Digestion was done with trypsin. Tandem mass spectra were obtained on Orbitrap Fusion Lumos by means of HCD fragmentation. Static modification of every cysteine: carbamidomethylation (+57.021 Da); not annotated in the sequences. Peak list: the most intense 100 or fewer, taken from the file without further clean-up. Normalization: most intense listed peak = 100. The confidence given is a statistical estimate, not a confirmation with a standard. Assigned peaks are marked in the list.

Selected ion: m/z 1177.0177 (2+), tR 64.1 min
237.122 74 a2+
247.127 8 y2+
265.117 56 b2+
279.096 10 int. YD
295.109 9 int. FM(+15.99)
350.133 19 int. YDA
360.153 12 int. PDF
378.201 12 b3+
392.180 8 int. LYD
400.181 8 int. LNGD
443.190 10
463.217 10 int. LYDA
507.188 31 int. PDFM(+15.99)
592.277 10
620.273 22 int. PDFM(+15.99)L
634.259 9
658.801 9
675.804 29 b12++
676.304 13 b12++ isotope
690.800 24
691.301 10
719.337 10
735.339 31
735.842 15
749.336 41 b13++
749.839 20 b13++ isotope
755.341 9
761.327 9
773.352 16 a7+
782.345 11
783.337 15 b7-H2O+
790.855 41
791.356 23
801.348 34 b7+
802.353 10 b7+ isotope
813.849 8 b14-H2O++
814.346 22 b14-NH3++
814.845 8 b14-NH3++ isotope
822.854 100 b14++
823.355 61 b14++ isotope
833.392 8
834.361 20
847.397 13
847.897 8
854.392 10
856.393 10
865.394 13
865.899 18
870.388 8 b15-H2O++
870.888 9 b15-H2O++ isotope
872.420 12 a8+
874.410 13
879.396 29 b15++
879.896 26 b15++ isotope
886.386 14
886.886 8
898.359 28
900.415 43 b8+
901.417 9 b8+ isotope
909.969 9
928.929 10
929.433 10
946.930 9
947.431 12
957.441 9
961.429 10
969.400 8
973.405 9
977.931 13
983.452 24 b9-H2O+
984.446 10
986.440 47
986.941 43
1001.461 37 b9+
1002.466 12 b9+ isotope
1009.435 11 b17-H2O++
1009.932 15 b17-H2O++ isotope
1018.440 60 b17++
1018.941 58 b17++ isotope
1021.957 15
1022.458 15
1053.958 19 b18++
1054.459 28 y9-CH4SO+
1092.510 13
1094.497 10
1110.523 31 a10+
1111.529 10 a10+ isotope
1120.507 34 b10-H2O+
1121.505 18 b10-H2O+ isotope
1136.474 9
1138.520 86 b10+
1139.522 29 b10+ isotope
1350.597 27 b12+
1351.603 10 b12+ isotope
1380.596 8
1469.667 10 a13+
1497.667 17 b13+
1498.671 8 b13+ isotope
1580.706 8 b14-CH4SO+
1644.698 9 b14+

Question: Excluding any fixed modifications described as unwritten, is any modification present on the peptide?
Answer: Yes: oxidation on M14.

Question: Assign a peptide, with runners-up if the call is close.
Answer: {"TYLNGDHVTHPDFM(+15.99)LYDALD": "99%"}

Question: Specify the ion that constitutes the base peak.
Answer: m/z 822.854 corresponds to b14++, i.e. the first 14 residues (TYLNGDHVTHPDFM), charge 2+.

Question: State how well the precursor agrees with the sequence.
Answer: The theoretical m/z is 1177.0257, which gives an error of -6.8 ppm.